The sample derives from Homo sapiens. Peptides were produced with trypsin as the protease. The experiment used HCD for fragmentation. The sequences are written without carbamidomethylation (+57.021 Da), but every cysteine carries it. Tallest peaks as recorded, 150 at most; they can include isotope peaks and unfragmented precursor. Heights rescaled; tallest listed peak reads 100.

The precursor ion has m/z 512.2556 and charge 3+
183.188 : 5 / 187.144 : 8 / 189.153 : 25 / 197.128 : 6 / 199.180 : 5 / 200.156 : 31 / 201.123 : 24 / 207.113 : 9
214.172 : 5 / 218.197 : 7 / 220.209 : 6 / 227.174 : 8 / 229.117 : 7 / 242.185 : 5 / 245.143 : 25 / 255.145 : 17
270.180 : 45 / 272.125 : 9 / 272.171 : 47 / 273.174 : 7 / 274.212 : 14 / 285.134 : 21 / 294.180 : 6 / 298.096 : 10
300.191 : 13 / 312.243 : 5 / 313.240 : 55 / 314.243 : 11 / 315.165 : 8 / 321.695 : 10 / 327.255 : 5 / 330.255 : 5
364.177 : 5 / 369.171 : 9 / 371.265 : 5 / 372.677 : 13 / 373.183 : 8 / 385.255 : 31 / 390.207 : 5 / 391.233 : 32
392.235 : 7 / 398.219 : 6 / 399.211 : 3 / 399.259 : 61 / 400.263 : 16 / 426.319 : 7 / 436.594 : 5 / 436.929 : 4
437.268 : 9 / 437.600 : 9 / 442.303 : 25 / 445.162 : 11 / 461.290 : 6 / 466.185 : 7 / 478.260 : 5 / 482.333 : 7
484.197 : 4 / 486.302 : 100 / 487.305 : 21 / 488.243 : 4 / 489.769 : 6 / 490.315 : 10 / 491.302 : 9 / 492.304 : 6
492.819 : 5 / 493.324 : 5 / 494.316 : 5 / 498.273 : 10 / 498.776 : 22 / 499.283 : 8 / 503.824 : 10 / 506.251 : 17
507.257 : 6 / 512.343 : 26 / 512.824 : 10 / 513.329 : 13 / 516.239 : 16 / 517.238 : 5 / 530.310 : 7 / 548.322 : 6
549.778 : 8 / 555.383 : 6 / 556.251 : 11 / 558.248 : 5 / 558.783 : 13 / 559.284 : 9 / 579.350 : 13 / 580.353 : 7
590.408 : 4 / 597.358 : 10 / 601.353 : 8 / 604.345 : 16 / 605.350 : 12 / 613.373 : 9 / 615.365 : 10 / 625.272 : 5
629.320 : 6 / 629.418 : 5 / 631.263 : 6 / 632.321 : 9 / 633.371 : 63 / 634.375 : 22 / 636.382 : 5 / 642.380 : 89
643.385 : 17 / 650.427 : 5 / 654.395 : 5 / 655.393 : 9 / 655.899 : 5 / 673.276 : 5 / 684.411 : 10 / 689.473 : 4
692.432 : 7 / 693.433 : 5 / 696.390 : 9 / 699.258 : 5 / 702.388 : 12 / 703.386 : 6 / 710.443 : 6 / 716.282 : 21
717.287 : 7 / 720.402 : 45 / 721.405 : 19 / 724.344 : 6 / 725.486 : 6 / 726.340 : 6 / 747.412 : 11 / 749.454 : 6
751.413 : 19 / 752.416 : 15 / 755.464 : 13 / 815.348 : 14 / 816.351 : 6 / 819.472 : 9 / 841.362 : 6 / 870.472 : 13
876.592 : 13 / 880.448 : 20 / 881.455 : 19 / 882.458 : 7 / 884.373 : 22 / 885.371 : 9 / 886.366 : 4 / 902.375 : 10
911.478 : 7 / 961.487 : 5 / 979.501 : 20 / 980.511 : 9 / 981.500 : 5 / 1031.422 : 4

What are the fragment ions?
- y_2 +PR, 272.171
- y_3 +L, 385.255
- y_4 +T, 486.302
- y_5 +F, 633.371
- y_6 +S, 720.402
- y_7 +V, 819.472
- y_8 +C, 979.501
- y_9++ +H, 558.783
- y_10++ +F, 632.321
- b_2 +[Carbamyl]-DL, 272.125
- b_4 +FH, 556.251
- b_5 +C, 716.282
- b_6 +V, 815.348
- b_7 +S, 902.375
- y_2-NH3, 255.145
- y_5-H2O, 615.365
- y_6-H2O, 702.388
- y_8-H2O, 961.487
- y_9-H2O++, 549.778
- b_7-H2O, 884.373
- precursor-H2O+++, 506.251
- int(LFH), 398.219
- int(FHC), 445.162
- int(HCVS), 484.197
- int(LFHC), 558.248
- y_2 isotope, 273.174
- y_4 isotope, 487.305
- y_9++ isotope, 559.284
- y_5 isotope, 634.375
- y_6-H2O isotope, 703.386
- b_5 isotope, 717.287
- y_6 isotope, 721.405
- b_6 isotope, 816.351
- b_7-H2O isotope, 885.371
- y_8 isotope, 980.511

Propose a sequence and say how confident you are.
  [Carbamyl]-DLFHCVSFTLPR - almost certain, 99%

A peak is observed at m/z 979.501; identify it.
Peak m/z 979.501 -> y_8: the last 8 residues (CVSFTLPR), charge 1+.

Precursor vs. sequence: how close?
Error +3.3 ppm vs. calculated m/z 512.2539.

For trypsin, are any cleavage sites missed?
No missed sites.

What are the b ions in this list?
b2, b4, b5, b6 and b7.